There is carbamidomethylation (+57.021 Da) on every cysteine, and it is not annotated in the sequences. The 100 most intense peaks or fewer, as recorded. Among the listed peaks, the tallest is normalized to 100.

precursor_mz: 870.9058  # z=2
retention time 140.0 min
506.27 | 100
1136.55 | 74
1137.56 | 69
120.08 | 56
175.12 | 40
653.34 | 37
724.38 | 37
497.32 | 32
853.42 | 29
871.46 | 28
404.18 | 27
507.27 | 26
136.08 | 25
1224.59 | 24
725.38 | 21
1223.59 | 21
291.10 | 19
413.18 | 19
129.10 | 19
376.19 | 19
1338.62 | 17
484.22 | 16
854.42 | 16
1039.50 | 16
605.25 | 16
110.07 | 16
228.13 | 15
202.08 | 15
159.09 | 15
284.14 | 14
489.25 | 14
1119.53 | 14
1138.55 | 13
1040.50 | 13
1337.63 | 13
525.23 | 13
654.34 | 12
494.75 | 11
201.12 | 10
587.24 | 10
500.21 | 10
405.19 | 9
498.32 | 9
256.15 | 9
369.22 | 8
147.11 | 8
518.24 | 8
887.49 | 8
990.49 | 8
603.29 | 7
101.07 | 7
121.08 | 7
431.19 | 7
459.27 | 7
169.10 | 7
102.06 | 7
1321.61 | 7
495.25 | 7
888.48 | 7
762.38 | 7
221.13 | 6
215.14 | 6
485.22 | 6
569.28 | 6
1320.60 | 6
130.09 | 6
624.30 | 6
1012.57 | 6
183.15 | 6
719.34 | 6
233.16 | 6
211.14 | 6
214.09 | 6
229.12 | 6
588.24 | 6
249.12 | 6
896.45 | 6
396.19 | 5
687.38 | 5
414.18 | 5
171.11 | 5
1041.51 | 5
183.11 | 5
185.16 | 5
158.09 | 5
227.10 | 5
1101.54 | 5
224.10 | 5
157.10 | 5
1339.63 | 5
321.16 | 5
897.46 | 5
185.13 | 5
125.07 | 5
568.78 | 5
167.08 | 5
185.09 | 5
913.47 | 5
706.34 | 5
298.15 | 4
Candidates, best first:
* (+27.99)-FDLNSPWEAFPAYR (strong)
Modifications: formylation on the N-terminus | Elemental formula: C83H109N19O23 | Theoretical neutral mass: 1739.7944 Da | Error: +1.5 ppm | Share of listed intensity explained: 70% | Bond coverage: 10 of 13 | Taxon: Mus musculus
Ions assigned: imm. E at 102.06, imm. F at 120.08, imm. F isotope at 121.08, imm. Y at 136.08, int. SP-CO at 157.10, y1-NH3+ at 158.09, imm. W at 159.09, int. SP-H2O at 167.08, int. PA at 169.10, y1+ at 175.12, int. SP at 185.09, int. DL-CO at 201.12, int. NS at 202.08, int. LN at 228.13, int. DL at 229.12, b2+ at 291.10, y2-NH3+ at 321.16, a3+ at 376.19, b3+ at 404.18, b3+ isotope at 405.19, int. PWE at 413.18, int. PWE isotope at 414.18, int. PWEA at 484.22, int. PWEA isotope at 485.22, y4-NH3+ at 489.25, b4-H2O+ at 500.21, y4+ at 506.27, y4+ isotope at 507.27, y9++ at 568.78, y9++ isotope at 569.28, y10-H2O++ at 603.29, b5+ at 605.25, y5+ at 653.34, y5+ isotope at 654.34, y6+ at 724.38, y6+ isotope at 725.38, y7+ at 853.42, y7+ isotope at 854.42, y8+ at 1039.50, y8+ isotope at 1040.50, y8+ 2nd isotope at 1041.51, y9-NH3+ at 1119.53, y9+ at 1136.55, y9+ isotope at 1137.56, y9+ 2nd isotope at 1138.55, y10+ at 1223.59, y10+ isotope at 1224.59, y11-NH3+ at 1320.60, y11-NH3+ isotope at 1321.61, y11+ at 1337.63

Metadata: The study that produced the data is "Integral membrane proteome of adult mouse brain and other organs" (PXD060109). The specimen is from Mus musculus. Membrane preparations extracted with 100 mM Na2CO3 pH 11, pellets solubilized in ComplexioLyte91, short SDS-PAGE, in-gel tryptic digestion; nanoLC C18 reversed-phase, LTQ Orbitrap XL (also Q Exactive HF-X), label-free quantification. Recorded for this sample: genotype: wild type; material: skeletal muscle; extract: integral membrane fraction (carbonate-extracted); time: adult. The protease here was trypsin.